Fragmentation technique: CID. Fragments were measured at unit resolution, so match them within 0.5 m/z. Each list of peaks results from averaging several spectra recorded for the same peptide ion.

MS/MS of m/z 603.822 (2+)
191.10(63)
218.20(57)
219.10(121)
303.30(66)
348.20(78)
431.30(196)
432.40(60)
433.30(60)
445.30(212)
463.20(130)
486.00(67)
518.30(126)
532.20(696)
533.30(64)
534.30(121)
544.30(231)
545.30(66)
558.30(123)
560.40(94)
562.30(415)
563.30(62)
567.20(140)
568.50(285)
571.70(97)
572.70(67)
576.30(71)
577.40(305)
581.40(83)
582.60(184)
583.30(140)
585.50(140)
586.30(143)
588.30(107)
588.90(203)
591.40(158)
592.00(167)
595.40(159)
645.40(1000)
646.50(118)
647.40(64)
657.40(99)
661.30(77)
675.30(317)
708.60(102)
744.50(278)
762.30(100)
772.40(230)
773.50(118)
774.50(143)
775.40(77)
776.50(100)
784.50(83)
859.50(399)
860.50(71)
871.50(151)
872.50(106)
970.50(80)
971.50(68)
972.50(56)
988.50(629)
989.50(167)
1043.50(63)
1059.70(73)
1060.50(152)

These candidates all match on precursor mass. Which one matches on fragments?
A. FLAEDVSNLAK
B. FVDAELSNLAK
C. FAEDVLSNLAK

C, that is, FAEDVLSNLAK.

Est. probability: 0.99
Matched peaks:
191.10	a2
218.20	y2
219.10	b2
348.20	b3
445.30	y4
463.20	b4
532.20	y5
533.30	y5 isotope
534.30	a5
544.30	b5-H2O
545.30	b5-H2O isotope
562.30	b5
563.30	b5 isotope
645.40	y6
646.50	y6 isotope
657.40	b6-H2O
675.30	b6
744.50	y7
762.30	b7
859.50	y8
860.50	y8 isotope
970.50	y9-H2O
988.50	y9
1043.50	b10-NH3
1059.70	y10
1060.50	b10